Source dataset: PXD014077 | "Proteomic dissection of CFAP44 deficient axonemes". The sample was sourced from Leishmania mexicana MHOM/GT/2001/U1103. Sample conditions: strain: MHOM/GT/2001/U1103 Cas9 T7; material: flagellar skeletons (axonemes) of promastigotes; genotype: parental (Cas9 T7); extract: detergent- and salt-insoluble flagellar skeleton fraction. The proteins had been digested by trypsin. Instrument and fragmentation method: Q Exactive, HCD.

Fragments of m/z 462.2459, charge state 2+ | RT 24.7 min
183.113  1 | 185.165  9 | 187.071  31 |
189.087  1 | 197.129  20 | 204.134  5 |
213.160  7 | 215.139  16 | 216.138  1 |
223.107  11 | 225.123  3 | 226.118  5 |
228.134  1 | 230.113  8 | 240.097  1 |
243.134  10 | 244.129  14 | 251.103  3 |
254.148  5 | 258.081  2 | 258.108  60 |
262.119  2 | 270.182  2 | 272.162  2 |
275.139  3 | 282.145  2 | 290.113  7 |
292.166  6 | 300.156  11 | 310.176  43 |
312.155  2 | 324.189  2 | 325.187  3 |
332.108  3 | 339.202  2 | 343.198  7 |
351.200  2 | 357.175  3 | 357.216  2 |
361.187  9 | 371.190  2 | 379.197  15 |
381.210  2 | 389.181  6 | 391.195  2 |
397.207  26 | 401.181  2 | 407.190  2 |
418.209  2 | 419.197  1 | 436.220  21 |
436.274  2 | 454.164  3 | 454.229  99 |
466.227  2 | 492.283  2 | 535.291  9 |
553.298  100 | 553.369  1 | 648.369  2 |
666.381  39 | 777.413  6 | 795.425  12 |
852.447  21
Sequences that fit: {"AGEIVGSYK": 0.99}
Molecular formula: C41H66N10O14
Theoretical neutral mass: 922.4760 Da
Precursor error: +1.4 ppm
Backbone bonds with an ion: 7 of 8
Precursor neutral mass: 922.477 Da
Explained peaks:
| m/z | ion |
|---|---|
| 310.18 | y2 |
| 397.21 | y3 |
| 454.23 | y4 |
| 553.30 | y5 |
| 666.38 | y6 |
| 795.43 | y7 |
| 852.45 | y8 |
| 258.11 | b3 |
| 371.19 | b4 |
| 292.17 | y2-H2O |
| 379.20 | y3-H2O |
| 436.22 | y4-H2O |
| 535.29 | y5-H2O |
| 648.37 | y6-H2O |
| 777.41 | y7-H2O |
| 418.21 | y8-NH3^2+ |
| 240.10 | b3-H2O |
| 230.11 | a3 |
| 343.20 | a4 |
| 185.17 | int(IV-CO) |
| 187.07 | int(GE) |
| 213.16 | int(IV) |
| 215.14 | int(EI-CO) |
| 223.11 | int(SY-CO) |
| 225.12 | int(EI-H2O) |
| 226.12 | int(VGS-H2O) |
| 243.13 | int(EI) |
| 244.13 | int(VGS) |
| 251.10 | int(SY) |
| 270.18 | int(IVG) |
| 282.15 | int(GEI-H2O) |
| 300.16 | int(GEI) |
| 357.22 | int(IVGS) |
| 407.19 | int(VGSY) |